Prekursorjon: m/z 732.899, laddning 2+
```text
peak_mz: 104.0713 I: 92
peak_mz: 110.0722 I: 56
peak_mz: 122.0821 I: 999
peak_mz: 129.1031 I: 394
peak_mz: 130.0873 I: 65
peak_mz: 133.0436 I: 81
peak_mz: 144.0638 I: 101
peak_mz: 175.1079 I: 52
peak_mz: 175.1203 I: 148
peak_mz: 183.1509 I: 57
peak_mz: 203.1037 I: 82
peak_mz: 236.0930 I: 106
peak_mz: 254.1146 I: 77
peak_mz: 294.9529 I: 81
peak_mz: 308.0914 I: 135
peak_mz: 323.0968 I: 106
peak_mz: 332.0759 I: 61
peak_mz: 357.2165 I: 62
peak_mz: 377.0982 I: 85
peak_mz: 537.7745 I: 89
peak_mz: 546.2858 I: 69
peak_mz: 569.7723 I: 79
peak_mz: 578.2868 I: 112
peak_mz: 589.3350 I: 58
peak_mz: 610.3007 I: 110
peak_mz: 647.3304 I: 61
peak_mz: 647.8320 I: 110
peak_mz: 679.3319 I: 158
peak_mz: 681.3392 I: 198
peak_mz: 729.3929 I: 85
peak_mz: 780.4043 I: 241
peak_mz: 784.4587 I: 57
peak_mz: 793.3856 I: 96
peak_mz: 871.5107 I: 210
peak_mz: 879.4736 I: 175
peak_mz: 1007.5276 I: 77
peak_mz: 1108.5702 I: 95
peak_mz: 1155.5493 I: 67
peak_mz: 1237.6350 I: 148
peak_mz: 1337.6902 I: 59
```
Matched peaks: 175.1203 y1+; 357.2165 b3+; 546.2858 y10-NH3++; 610.3007 y5+; 681.3392 y6+; 780.4043 y7+; 784.4587 b7+; 879.4736 y8+; 1007.5276 y9+; 1108.5702 y10+; 1237.6350 y11+
Interpretation: KVETQVVAGTNYR (0.99)
Elemental formula: C63H105N19O21
Calculated monoisotopic mass: 1463.7732 Da
Explained intensity: 27%
Bond coverage: 8 of 12
Neutral mass: 1463.783 Da
Stretches of unproven order: K1-V2, G9-Y12

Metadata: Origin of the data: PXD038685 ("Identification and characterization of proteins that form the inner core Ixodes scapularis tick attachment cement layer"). Species listed for the study: Ixodes scapularis and Oryctolagus cuniculus. The study identifies proteins forming the inner core layer of Ixodes scapularis attachment cement, aiming to find targets whose disruption would prevent tick feeding. Cement was isolated by laser-capture microdissection from cryosections of rabbit skin biopsies at sites where adult female ticks had been attached for 6 h or 24 h, and proteins were identified by LC-MS/MS, with unfed tick mouthparts used for comparison. The sample: extract: urea protein extract, trypsin digest. Proteolysis was carried out with trypsin. Spectra were acquired on Q Exactive HF.